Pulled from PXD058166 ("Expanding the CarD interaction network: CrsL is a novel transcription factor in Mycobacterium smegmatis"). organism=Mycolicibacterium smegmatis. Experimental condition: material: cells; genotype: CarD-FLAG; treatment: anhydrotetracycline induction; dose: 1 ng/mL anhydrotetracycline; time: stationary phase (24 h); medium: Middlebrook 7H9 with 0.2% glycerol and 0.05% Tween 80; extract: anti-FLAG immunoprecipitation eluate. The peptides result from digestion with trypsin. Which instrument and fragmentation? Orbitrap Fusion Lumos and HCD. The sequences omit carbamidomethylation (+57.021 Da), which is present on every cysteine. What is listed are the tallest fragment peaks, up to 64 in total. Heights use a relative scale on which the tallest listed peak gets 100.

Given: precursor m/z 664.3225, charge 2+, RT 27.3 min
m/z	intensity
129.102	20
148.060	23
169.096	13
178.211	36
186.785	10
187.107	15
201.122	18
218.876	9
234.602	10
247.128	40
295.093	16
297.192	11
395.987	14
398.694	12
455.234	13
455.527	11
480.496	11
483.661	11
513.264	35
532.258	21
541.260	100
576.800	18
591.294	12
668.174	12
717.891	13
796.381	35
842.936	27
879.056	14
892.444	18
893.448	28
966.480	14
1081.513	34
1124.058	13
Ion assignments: 148.060 -> y1 | 247.128 -> y2 | 532.258 -> y5 | 169.096 -> b2 | 297.192 -> b3 | 513.264 -> b5 | 796.381 -> b8 | 398.694 -> b8^2 | 455.234 -> b9^2 | 966.480 -> b10 | 1081.513 -> b11 | 541.260 -> b11^2 | 892.444 -> b9-NH3
Putative IDs:
- PAKTDPADLGDVE (confident, 99%)
Mods: none | Chemical formula: C56H90N14O23 | Precursor error: +0.1 ppm | Matched intensity: 54% | Bond coverage: 8 of 12 | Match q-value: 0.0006 | Protein match: Uncharacterized protein (MSMEI_5730, I7GFU6) | Position in protein: 2-14 | Species: Mycolicibacterium smegmatis | Observed mass: 1326.630 Da | Specificity: one end was not made by the enzyme